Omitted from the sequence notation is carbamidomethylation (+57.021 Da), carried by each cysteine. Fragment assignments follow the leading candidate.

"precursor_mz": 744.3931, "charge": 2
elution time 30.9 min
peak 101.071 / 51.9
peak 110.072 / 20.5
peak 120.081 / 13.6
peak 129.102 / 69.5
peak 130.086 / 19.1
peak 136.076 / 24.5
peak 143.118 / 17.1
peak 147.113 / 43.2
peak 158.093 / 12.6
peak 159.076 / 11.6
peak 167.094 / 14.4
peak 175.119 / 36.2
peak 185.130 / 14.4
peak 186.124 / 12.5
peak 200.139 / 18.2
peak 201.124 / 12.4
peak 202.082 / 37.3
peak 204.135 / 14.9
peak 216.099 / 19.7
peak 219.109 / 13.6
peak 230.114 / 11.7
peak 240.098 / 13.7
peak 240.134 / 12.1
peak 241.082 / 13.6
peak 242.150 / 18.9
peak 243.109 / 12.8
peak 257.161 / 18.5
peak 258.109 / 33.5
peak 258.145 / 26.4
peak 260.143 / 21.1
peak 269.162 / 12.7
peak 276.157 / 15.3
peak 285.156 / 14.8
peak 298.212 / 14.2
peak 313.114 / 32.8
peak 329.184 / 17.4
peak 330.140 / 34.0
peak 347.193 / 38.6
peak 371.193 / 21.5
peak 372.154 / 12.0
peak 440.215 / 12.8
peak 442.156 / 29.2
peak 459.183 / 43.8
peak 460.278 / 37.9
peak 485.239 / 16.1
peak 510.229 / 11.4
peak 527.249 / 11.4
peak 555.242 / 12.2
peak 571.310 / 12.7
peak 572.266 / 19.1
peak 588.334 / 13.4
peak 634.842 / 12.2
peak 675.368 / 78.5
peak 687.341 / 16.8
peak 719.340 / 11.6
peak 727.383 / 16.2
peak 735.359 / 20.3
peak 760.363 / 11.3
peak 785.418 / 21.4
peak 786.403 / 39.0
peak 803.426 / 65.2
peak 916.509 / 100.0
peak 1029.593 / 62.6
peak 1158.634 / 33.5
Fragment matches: 147.113: y1, 276.157: y2, 347.193: y3, 460.278: y4, 588.334: y5, 675.368: y6, 803.426: y7, 916.509: y8, 1029.593: y9, 1158.634: y10, 202.082: b2, 330.140: b3, 459.183: b4, 572.266: b5, 129.102: y1-H2O, 130.086: y1-NH3, 258.145: y2-H2O, 329.184: y3-H2O, 571.310: y5-NH3, 785.418: y7-H2O, 786.403: y7-NH3, 634.842: y11-H2O++, 313.114: b3-NH3, 442.156: b4-NH3, 555.242: b5-NH3, 185.130: int. LA, 216.099: int. QS, 230.114: int. QE-CO, 240.098: int. QE-H2O, 242.150: int. LQ, 243.109: int. NQ, 258.109: int. QE, 371.193: int. QEL, 372.154: int. NQE, 485.239: int. NQEL, 101.071: imm(Q)
Best candidate: SNQELLQSQLAEK
Conf.: fairly high, 90%
Molecular formula: C62H106N18O24
Error: +6.0 ppm
Intensity explained: 72%
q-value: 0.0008
Residues whose order the peaks leave open: S1-N2

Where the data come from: Organism(s): Equus caballus. Sample details: material: embryo (conceptus). Peptides were generated by digestion with trypsin. Acquired on Q Exactive HF with HCD.